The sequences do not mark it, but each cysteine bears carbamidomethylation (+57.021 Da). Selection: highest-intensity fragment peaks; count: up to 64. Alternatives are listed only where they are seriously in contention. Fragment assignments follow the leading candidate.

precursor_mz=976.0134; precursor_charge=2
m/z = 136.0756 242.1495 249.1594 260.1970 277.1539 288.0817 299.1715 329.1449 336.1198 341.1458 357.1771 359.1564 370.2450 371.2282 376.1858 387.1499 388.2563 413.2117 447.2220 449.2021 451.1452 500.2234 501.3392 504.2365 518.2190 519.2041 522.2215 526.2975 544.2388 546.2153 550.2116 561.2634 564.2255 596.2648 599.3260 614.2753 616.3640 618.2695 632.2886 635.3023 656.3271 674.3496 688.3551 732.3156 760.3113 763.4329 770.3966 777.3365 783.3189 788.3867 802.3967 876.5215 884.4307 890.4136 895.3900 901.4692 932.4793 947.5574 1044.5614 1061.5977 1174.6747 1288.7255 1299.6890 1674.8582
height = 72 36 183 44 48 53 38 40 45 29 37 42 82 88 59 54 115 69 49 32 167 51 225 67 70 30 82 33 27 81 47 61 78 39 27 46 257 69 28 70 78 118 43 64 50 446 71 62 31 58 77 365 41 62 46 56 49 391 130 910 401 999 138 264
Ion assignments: 260.1970: y2+ +IK, 388.2563: y3+ +Q, 501.3392: y4+ +I, 616.3640: y5+ +D, 763.4329: y6+ +F, 876.5215: y7+ +L, 947.5574: y8+ +A, 1061.5977: y9+ +N, 1174.6747: y10+ +L, 1288.7255: y11+ +N, 1674.8582: y15+, 277.1539: b2+ +LY, 449.2021: b4+ +GD, 564.2255: b5+ +D, 777.3365: b7+ +VN, 890.4136: b8+ +L, 370.2450: y3-H2O+, 371.2282: y3-NH3+, 1044.5614: y9-NH3+, 546.2153: b5-H2O+, 760.3113: b7-NH3+, 249.1594: a2+, 242.1495: int IQ, 288.0817: int GDD, 299.1715: int LNA, 329.1449: int DVN, 336.1198: int YGD, 357.1771: int DIQ, 376.1858: int LFD, 387.1499: int GDDV, 413.2117: int NLNA, 447.2220: int ALFD, 451.1452: int YGDD, 136.0756: immonium Y
Call: LYGDDVNLNALFDIQIK (0.99)
Modifications: none
Molecular formula: C89H139N21O28
Precursor error: +1.2 ppm
Intensity explained: 78%
Cleavages seen: 13 of 16
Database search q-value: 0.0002
From protein: Alpha-1,4 glucan phosphorylase (PPAR00522_LOCUS10682, A0A7S0V133)
Protein positions: 596-612
Residues whose order the peaks leave open: L1-Y2, G3-D4, I16-K17

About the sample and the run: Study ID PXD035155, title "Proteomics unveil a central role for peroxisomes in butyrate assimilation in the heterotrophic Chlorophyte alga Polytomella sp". Organism(s): Polytomella sp. SAG 198.80. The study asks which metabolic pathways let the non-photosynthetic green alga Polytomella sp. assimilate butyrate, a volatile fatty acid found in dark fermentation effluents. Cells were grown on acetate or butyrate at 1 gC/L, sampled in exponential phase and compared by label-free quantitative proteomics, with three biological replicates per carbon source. The digesting enzyme was trypsin. Mass spectrometer: Q Exactive HF.